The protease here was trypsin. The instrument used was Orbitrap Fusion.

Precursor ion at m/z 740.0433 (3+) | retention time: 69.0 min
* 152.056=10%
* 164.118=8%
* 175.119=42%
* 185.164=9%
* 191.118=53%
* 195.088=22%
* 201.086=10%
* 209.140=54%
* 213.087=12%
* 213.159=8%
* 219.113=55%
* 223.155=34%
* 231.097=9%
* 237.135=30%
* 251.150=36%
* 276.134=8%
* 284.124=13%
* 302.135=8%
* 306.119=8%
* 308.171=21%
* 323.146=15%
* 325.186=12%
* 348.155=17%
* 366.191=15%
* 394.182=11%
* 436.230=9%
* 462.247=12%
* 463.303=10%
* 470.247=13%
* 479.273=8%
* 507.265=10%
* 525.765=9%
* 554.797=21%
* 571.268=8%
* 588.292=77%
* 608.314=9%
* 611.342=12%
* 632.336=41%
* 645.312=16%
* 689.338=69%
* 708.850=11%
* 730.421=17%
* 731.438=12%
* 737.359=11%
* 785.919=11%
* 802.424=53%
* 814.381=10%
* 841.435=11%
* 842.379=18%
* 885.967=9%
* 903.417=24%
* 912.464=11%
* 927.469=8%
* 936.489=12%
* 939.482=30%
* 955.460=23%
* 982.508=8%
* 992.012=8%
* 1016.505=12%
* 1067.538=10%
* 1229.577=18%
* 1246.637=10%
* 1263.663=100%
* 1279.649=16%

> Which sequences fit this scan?
* FAETAQGHIPVQHLTPMGQR (confidence 99%)

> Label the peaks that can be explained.
175.119 y1 | 588.292 y5 | 689.338 y6 | 802.424 y7 | 939.482 y8 | 470.247 y8++ | 1067.538 y9 | 1263.663 y11 | 632.336 y11++ | 785.919 y14++ | 219.113 b2 | 348.155 b3 | 842.379 b8 | 955.460 b9 | 1279.649 b12 | 708.850 b13++ | 571.268 y5-NH3 | 525.765 y9-NH3++ | 1246.637 y11-NH3 | 841.435 y15-NH3++ | 927.469 y17-NH3++ | 191.118 a2 | 814.381 a8 | 195.088 int. GH | 201.086 int. AE | 213.087 int. ET-H2O | 223.155 int. HI-CO | 231.097 int. ET | 251.150 int. HI | 284.124 int. AET-H2O | 302.135 int. AET | 308.171 int. GHI | 323.146 int. QGH | 325.186 int. PVQ | 394.182 int. AQGH | 436.230 int. QGHI | 462.247 int. PVQH

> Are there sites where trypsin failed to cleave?
No.